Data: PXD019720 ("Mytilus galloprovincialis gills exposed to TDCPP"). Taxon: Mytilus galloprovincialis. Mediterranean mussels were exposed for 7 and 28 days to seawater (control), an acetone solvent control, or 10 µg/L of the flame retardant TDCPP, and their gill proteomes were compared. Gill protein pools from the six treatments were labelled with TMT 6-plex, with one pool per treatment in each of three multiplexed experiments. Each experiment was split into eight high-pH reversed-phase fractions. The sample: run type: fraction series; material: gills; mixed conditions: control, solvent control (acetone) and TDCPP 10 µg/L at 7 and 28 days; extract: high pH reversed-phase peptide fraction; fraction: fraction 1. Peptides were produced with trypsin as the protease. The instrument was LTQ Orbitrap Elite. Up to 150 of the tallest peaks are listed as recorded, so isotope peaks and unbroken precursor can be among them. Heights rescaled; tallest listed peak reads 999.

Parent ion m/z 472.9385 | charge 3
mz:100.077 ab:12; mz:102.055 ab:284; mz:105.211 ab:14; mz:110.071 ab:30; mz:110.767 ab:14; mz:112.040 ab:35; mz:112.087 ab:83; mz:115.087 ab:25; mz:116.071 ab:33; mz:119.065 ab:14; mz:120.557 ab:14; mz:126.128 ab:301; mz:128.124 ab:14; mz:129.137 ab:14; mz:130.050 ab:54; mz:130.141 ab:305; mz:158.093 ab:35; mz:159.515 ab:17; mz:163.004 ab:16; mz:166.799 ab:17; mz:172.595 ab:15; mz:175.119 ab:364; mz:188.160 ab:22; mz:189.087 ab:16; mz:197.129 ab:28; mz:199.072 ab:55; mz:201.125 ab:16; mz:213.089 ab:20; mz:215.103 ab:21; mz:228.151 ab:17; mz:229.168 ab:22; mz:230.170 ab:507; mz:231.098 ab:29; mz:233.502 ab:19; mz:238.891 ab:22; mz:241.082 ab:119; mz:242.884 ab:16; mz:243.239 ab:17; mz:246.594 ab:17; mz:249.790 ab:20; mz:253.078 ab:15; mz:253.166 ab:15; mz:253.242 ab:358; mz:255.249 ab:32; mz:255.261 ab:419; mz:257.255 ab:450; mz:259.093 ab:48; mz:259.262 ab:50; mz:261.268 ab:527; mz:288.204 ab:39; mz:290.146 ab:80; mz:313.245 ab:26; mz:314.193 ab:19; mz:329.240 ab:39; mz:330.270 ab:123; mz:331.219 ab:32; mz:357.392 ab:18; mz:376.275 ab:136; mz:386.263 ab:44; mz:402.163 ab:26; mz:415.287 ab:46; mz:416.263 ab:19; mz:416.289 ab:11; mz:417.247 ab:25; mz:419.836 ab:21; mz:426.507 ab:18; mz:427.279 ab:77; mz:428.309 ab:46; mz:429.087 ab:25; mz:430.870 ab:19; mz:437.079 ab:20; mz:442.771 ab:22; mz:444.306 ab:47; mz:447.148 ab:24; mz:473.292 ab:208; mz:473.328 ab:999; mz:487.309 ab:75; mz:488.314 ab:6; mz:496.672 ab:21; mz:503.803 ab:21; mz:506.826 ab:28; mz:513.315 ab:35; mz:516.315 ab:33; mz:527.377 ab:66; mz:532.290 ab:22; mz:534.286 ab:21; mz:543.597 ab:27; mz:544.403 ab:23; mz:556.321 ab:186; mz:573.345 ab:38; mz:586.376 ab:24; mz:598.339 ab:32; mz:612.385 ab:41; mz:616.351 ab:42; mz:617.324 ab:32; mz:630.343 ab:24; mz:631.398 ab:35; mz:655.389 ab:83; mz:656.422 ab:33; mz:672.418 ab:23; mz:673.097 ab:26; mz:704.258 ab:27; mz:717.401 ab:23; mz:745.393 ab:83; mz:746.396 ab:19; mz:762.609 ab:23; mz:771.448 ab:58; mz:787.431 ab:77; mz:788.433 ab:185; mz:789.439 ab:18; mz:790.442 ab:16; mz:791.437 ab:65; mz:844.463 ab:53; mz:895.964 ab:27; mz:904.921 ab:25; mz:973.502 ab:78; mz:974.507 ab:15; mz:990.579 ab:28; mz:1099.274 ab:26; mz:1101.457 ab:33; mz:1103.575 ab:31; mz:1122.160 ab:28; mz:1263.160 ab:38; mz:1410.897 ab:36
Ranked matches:
#1 EK[TMT6plex]EELDRIR (prob. 99%)
Modifications: a TMT 6/10/11-plex tag on K2 | Formula: C57[13C]4H106N17[15N]O20 | Theoretical neutral mass: 1415.7935 Da | Intensity explained: 29% | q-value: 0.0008 | Protein match: PERQ amino acid-rich with GYF domain-containing protein (MGAL_10B014791, A0A8B6E2A2) | Residues: 717-725 | Organism: Mytilus galloprovincialis | Residues the ladder does not order: E1-K2, L5-D6
Matched peaks: [(230.170, "cleaved tag"), (175.119, "y1"), (130.141, "reporter"), (126.128, "reporter"), (102.055, "a1"), (655.389, "y5-NH3"), (112.087, "imm. R-NH3"), (745.393, "b4"), (973.502, "b6"), (427.279, "y3-NH3"), (487.309, "b2"), (444.306, "y3"), (616.351, "b3"), (288.204, "y2"), (158.093, "y1-NH3"), (598.339, "b3-H2O"), (717.401, "a4"), (672.418, "y5"), (746.396, "b4 iso1"), (974.507, "b6 iso1"), (129.137, "reporter"), (128.124, "reporter"), (488.314, "b2 iso1")]